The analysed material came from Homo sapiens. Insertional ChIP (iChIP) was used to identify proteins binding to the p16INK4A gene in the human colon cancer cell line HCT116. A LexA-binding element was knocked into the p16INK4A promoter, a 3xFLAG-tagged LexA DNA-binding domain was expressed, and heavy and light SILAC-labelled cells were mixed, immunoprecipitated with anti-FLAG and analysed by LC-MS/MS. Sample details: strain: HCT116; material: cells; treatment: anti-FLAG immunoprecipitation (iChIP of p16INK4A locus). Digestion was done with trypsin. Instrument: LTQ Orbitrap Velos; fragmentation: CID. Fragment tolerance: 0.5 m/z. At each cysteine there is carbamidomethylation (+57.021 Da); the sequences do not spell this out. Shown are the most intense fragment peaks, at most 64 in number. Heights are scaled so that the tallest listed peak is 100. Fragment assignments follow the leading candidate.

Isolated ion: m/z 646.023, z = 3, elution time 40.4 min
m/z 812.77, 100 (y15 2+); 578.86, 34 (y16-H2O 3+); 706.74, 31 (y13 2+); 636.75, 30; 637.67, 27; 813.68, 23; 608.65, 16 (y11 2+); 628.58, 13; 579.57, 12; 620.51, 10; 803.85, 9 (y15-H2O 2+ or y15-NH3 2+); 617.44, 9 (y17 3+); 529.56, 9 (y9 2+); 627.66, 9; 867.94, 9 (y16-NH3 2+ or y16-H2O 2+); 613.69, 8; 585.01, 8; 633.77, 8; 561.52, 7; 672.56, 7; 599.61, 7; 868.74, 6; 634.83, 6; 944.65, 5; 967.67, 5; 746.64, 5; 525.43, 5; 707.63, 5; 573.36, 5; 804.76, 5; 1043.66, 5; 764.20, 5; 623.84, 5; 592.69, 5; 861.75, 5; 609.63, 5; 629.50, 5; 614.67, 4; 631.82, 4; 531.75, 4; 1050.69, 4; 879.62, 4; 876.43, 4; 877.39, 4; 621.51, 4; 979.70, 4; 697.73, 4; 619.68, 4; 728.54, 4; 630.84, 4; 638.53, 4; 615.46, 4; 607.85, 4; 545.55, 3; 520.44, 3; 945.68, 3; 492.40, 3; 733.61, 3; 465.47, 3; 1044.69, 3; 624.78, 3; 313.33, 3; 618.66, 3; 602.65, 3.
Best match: SPQPDPVGTPTIFK(+6.02)PQSK(+6.02) (prob. 99%)
Matched intensity: 38% | Cleavages seen: 5 of 17 | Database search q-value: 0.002 | From protein: Proliferation marker protein Ki-67 (MKI67, P46013) | Species: Homo sapiens | Observed mass: 1935.047 Da